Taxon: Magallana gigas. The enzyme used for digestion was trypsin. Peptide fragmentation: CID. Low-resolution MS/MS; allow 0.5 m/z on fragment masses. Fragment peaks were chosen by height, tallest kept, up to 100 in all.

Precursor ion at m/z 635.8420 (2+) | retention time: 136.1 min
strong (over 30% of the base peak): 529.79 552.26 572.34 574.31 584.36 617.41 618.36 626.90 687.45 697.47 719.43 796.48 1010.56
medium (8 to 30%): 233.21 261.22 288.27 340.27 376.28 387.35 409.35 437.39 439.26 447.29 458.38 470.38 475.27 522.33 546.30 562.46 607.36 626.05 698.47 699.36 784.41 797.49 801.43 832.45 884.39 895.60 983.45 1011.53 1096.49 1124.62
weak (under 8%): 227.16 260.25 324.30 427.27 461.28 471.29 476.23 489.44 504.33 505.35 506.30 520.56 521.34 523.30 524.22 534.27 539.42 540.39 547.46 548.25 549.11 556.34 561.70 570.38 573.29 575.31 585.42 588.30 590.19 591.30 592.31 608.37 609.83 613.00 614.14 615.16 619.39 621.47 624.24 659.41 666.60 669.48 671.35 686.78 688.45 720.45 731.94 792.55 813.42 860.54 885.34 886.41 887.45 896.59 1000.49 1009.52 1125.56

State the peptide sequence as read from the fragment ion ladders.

The precursor ion at m/z 635.8420 carries charge 2+, so its neutral mass is 1269.669 Da.

Reading the y ions from the C-terminus, with water plus a proton (19.018) as the start:
y2 288.27: +269.25 = possibly L/I + R
y3 387.35: +99.08 = V
y4 458.38: +71.03 = A
y5 572.34: +113.96 = N
y6 719.43: +147.09 = F
y7 832.45: +113.02 = L/I
From the last y ion to the intact peptide (MH+): 438.23 = residues not identified by this step

b series, N-terminal end first, starting from the mass of a proton (1.007):
b 439.26: +438.25 = residues not identified by this step
b 552.26: +113.00 = L/I
b 699.36: +147.10 = F
b 813.42: +114.06 = N
b 884.39: +70.97 = A
b 983.45: +99.06 = V
b 1096.49: +113.04 = L/I
MH+ less water exceeds the last b ion by 156.18, corresponding to R

So far the sequence reads {438.25}LFNAVLR, with masses in place of the unread parts. Leu and Ile weigh the same, so both are written L.

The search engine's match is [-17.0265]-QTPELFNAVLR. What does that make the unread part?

The gap of 438.25 is [-17.0265]-QTPE, calculated 438.175.
Peptide mass: 1269.672 Da (calculated).

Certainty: high
Marked peaks: y2 (288.27), y3 (387.35), b4 (439.26), y4 (458.38), y9^2 (529.79), b5-H2O (534.27), b5 (552.26), y5 (572.34), y5+i (573.29), precursor-H2O^2 (626.90), a6 (671.35), b6 (699.36), y6 (719.43), y6+i (720.45), b7 (813.42), y7 (832.45), b8 (884.39), b8+i (885.34), b9 (983.45), b10 (1096.49)